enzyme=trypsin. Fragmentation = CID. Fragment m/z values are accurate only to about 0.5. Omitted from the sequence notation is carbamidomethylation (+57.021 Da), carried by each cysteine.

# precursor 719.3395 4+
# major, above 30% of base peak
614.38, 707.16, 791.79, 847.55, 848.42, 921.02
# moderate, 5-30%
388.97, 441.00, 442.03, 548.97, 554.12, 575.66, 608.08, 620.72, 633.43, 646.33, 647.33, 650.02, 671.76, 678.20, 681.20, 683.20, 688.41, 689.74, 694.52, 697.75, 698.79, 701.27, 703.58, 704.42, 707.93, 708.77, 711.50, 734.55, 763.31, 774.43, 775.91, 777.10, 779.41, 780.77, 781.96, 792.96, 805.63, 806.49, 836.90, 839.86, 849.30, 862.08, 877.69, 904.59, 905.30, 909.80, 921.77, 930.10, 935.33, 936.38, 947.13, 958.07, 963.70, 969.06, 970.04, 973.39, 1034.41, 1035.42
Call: IMKPQDFEYIWQNFVEQEEGESK
Probability correct: 0.90
Other possibilities: none in contention
Formula: C130H188N30O42S
Calculated mass: 2873.3218 Da
Precursor mass error: +2.5 ppm
Explained intensity: 15%
Bond coverage: 6 of 22
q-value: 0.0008
Residues the ladder does not order: I1-Y9, W11-N13, E16-Q17, E18-K23
Matched peaks: 633.43 -> b_10^2, 678.20 -> y_6, 805.63 -> y_13^2, 847.55 -> b_13^2, 862.08 -> y_14^2, 921.02 -> b_14^2, 935.33 -> y_8, 1034.41 -> y_9, 1035.42 -> y_9 iso1